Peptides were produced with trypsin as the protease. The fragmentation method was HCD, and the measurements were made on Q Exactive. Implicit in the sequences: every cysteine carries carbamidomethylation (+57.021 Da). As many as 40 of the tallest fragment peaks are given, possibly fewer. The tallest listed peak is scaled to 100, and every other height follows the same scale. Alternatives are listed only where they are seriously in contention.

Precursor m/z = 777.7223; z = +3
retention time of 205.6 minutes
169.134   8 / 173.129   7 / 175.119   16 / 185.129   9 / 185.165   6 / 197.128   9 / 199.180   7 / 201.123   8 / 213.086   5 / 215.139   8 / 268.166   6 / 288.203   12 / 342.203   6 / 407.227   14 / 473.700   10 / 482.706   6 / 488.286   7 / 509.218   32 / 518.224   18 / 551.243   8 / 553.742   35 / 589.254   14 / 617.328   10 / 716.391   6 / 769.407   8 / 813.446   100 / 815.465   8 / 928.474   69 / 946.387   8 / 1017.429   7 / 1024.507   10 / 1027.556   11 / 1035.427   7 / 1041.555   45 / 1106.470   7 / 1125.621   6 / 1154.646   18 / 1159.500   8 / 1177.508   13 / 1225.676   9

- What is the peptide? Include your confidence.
  LTACGSSAESAAALLDPVEAELR
Confidence in the match: very high

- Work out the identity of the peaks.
  175.12  y1
288.20  y2
488.29  y4
617.33  y5
716.39  y6
813.45  y7
407.23  y7^2
928.47  y8
1041.56  y9
1154.65  y10
1225.68  y11
215.14  b2
1106.47  b12
1177.51  b13
197.13  b2-H2O
268.17  b3-H2O
946.39  b10-H2O
1017.43  b11-H2O
1159.50  b13-H2O
185.13  int AL
213.09  int DP
342.20  int LLD

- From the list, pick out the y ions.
  y1, y2, y4, y5, y6, y7, y8, y9, y10 and y11.